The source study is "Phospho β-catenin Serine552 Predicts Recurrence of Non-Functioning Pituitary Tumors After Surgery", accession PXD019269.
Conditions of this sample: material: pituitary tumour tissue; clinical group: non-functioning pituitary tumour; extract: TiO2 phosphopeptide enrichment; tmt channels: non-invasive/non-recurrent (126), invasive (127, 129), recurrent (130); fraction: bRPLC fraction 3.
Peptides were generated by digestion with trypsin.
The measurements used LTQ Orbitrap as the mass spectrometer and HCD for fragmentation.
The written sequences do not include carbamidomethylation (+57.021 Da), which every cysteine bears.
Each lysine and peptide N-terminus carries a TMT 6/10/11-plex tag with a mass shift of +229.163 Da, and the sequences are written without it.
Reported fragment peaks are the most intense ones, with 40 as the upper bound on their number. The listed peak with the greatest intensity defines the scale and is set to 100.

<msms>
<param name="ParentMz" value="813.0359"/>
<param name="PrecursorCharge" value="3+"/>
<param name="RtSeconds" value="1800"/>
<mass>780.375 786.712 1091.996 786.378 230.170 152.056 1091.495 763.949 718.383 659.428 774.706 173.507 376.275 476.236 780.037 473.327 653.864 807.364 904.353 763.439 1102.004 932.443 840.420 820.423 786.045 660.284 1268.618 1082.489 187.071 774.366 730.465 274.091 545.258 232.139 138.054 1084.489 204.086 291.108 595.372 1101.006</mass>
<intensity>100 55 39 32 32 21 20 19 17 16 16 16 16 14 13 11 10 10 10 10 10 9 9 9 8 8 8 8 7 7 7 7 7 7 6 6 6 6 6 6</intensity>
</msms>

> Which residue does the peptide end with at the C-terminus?
That is lysine (K).

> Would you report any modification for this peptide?
Yes, it is modified: phosphorylation on S3.

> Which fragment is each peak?
y1 +K = 376.275 | y5 = 820.423 | y7^2 +KE = 653.864 | y8^2 +E = 718.383 | y10^2 +ED = 840.420 | b2 +MD = 476.236 | y6-NH3 = 932.443 | b3-H3PO4 = 545.258 | b4-H3PO4 = 660.284 | b6-H3PO4 = 904.353 | parent-H3PO4^3 = 780.375 | parent-NH3^3 = 807.364 | tag ion = 230.170

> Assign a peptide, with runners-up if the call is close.
MDS[+79.9663]DEDEKEGEEEK (99%)

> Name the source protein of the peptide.
Protein IWS1 homolog (IWS1, Q96ST2), residues 375 to 388.

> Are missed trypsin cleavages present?
Number missed: 1, directly after K8.

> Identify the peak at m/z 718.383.
m/z 718.383: y8^2, the last 8 residues (EKEGEEEK), charge 2+.